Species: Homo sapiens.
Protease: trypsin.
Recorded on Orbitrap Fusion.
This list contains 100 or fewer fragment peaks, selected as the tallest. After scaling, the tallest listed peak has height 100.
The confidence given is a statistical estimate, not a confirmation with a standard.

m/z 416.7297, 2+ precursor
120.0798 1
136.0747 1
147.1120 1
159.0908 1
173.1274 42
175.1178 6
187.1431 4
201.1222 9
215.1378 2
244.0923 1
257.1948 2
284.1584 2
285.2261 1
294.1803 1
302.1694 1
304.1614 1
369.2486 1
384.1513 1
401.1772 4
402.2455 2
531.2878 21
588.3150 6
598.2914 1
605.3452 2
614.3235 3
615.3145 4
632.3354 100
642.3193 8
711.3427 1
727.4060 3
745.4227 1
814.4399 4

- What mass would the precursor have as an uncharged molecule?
  M = (m/z − 1.00728) × 2 = 831.445 Da.

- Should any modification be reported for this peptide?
  No modification to report.

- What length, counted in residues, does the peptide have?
  The peptide is 7 residues long.

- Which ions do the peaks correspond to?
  [(175.1178, "y1"), (304.1614, "y2"), (531.2878, "y4"), (632.3354, "y5"), (745.4227, "y6"), (201.1222, "b2"), (302.1694, "b3"), (401.1772, "y3-NH3"), (614.3235, "y5-H2O"), (615.3145, "y5-NH3"), (727.4060, "y6-H2O"), (284.1584, "b3-H2O"), (173.1274, "a2"), (187.1431, "internal LT-CO"), (215.1378, "internal LT"), (244.0923, "internal NE")]

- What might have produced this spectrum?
  - SLTLNER, probability 0.98

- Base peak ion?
  It is y5 at m/z 632.3354: the last 5 residues (TLNER), charge 1+.

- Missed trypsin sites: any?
  Missed sites: 0.

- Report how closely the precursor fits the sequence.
  That is an error of -0.2 ppm, since the calculated m/z is 416.7298.

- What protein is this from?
  Acid ceramidase (ASAH1, Q13510), residues 220 to 226.